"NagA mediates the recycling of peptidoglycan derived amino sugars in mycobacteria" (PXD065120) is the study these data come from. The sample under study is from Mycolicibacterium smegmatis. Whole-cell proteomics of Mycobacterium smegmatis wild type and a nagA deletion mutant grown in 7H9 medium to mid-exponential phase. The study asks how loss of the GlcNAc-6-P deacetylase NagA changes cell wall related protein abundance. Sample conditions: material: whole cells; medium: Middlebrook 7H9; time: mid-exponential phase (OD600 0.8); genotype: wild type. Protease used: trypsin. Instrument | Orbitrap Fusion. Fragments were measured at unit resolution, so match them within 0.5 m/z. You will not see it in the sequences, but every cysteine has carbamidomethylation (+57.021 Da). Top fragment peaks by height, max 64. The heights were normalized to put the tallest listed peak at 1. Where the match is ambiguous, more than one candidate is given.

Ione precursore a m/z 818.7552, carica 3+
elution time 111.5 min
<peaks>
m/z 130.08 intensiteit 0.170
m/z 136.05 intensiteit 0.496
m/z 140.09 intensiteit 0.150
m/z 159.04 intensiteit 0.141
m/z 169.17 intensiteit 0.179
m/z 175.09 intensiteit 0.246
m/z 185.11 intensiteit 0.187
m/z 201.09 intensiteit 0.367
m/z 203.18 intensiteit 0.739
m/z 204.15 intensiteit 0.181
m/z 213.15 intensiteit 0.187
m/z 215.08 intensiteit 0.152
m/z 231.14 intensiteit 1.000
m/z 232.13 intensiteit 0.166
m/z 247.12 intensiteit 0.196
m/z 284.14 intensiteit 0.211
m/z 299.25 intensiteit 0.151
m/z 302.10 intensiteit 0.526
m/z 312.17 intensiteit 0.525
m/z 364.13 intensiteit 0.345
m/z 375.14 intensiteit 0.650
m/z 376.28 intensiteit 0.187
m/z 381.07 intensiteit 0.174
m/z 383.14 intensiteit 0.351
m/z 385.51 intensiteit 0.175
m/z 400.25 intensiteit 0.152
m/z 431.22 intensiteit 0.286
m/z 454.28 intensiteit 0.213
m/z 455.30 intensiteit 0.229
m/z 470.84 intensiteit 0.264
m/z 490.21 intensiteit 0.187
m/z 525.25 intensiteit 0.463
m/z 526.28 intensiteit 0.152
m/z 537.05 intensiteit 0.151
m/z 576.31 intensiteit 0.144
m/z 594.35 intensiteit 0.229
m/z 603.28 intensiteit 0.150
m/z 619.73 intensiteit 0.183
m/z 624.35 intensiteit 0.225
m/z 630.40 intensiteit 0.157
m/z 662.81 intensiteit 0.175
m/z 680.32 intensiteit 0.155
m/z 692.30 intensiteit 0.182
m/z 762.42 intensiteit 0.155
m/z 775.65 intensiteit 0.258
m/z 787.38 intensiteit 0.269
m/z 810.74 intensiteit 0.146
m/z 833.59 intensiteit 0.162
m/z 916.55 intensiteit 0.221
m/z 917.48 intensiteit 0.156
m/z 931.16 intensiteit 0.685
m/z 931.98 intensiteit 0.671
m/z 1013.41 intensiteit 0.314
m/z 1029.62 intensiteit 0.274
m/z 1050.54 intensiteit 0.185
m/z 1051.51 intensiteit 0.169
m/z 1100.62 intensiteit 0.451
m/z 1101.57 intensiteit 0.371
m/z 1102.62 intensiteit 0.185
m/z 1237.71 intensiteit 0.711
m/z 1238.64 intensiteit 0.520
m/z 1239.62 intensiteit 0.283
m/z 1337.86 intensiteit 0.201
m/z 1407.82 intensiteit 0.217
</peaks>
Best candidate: TEAEYPVDAAAVHAIEALIDSLR
Chance of being right: 99%
Mods: none
Theoretical neutral mass: 2453.2438 Da
Peak labels: y(1) = 175.09, y(3) = 375.14, y(4) = 490.21, y(5) = 603.28, y(7) = 787.38, y(8) = 916.55, y(9) = 1029.62, y(10) = 1100.62, y(11) = 1237.71, y(11)++ = 619.73, y(13) = 1407.82, y(15)++ = 775.65, y(18)++ = 931.16, b(2) = 231.14, b(3) = 302.10, b(4) = 431.22, b(5) = 594.35, b(2)-H2O = 213.15, b(3)-H2O = 284.14, b(5)-H2O = 576.31, a(2) = 203.18, Imm-Y = 136.05, y(3) M+1 = 376.28, y(8) M+1 = 917.48, y(10) M+1 = 1101.57, y(11) M+1 = 1238.64